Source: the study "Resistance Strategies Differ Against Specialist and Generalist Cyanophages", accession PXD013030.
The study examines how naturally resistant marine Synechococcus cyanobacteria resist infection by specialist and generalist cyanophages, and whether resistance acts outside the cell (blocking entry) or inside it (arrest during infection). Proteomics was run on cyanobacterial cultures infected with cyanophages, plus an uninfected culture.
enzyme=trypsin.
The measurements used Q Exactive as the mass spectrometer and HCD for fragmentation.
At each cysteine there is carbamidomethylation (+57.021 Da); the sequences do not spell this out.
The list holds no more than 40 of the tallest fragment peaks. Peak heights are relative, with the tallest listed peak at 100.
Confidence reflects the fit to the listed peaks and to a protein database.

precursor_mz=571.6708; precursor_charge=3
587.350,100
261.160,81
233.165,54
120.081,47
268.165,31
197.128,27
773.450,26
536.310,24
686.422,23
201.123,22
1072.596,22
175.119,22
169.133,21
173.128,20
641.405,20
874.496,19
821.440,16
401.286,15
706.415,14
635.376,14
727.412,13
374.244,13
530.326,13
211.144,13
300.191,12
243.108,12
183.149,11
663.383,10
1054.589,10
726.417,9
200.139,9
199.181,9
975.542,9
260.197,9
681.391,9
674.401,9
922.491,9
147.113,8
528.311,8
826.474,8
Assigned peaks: [(175.119, "y1"), (401.286, "y3"), (530.326, "y4"), (587.350, "y5"), (686.422, "y6"), (773.450, "y7"), (874.496, "y8"), (975.542, "y9"), (1072.596, "y10"), (261.160, "b2"), (374.244, "b3"), (641.405, "b6"), (1054.589, "y10-H2O"), (233.165, "a2"), (169.133, "int PV-CO"), (183.149, "int LP-CO"), (197.128, "int PV"), (211.144, "int LP"), (268.165, "int PVA"), (120.081, "Imm-F")]
Rank 1: FLLPVAPTTSVGELLR [99%]
Modified residues: none | Formula: C80H133N19O22 | Calculated mass: 1711.9873 Da | Precursor mass error: +1.9 ppm | Matched intensity: 70% | Backbone bonds with an ion: 11 of 15 | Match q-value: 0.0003 | Measured neutral mass: 1711.991 Da | Residues whose order the peaks leave open: F1-L2, P4-A6